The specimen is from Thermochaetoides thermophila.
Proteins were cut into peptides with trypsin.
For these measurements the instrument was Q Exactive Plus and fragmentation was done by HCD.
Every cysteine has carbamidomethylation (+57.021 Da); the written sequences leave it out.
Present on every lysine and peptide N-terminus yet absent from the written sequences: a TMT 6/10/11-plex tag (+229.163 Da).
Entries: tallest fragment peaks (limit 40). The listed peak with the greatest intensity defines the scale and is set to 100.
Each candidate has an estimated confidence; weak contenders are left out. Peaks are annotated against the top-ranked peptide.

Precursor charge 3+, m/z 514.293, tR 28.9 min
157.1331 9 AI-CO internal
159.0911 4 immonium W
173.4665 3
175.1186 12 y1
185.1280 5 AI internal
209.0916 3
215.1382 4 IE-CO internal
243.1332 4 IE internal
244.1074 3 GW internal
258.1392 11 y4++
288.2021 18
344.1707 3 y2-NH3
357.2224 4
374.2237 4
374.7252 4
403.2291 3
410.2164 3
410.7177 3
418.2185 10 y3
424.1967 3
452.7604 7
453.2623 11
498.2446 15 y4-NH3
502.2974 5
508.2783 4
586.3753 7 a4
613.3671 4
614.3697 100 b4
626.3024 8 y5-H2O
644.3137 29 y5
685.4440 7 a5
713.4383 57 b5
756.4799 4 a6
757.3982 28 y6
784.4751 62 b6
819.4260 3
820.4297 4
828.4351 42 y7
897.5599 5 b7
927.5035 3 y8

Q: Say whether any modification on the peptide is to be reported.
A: None to report.

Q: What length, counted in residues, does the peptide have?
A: The peptide has 12 residues.

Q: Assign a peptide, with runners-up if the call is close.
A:
- LGDVVAIEPGWR	near certain

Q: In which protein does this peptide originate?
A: Uncharacterized protein (CTHT_0048350, G0SAZ6, Chaetomium thermophilum), residues 70 to 81.

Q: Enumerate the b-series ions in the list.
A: b4, b5, b6 and b7.